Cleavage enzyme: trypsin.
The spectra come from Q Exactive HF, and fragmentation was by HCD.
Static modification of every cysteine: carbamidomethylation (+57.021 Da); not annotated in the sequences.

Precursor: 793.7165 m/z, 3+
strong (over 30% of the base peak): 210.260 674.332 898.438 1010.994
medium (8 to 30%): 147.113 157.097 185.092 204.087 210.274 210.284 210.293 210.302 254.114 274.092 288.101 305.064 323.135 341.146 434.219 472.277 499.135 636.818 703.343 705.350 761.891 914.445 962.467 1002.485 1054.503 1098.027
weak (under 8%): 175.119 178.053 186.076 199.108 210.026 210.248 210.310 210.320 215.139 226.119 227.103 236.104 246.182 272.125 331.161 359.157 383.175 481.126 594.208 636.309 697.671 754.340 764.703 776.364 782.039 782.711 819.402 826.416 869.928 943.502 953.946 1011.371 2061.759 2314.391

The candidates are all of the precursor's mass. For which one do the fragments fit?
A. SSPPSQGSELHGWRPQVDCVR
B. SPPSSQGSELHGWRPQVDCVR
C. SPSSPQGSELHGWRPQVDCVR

C. Matching the b and y ions to the spectrum gives 12 for A, 12 for B and 15 for C.

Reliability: confident
Annotated peaks: 1010.994: y17++, 898.438: y15++, 1098.027: y19++, 185.092: b2, 254.114: b3-H2O, 1054.503: y18++, 157.097: a2, 341.146: b4-H2O, 761.891: y12++, 434.219: y3, 962.467: y16++, 636.818: y10++, 705.350: y11++, 1002.485: y17-NH3++, 703.343: y18+++, 272.125: b3, 359.157: b4, 764.703: y20+++, 826.416: y13++, 226.119: PQ internal, 331.161: a4, 953.946: y16-NH3++, 175.119: y1, 869.928: y14++